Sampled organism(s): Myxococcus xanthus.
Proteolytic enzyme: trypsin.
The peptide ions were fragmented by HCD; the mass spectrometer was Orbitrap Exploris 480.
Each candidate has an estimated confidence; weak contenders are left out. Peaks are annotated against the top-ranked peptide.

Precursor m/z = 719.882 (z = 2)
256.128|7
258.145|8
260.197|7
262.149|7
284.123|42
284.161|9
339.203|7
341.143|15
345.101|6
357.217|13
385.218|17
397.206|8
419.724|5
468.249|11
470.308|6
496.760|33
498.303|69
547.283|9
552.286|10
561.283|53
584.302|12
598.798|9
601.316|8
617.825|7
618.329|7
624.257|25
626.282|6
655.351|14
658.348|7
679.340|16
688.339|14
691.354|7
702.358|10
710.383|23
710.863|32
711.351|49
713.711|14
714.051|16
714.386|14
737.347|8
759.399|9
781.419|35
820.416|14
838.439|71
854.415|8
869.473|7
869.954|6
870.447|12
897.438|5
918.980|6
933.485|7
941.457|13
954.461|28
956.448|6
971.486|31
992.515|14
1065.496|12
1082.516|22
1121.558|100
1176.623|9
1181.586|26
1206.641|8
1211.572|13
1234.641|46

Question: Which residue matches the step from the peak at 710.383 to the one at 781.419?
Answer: The spacing comes out at 71.036. That corresponds to alanine (A), residue mass 71.037.

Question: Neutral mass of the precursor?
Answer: 1437.749 Da, obtained as 2 × (m/z − 1.00728).

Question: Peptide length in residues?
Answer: Residues: 14.

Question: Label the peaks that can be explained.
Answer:
284.123: int(PDA)
341.143: int(PDAG)
385.218: b_3
397.206: int(IPDA)
419.724: b_8(2+)
468.249: b_9(2+)
470.308: a_4
496.760: b_10(2+)
498.303: b_4
561.283: b_11(2+)
601.316: y_6
617.825: b_12(2+)
618.329: b_12(2+) M+1
710.383: b_6
781.419: b_7
838.439: b_8
941.457: y_10
992.515: b_10
1121.558: b_11
1206.641: a_12
1234.641: b_12

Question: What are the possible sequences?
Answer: RVEIPDAGPGEIVS (confidence 99%)

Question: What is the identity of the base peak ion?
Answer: m/z 1121.558 is assigned as b_11, that is, the first 11 residues (RVEIPDAGPGE), charge 1+.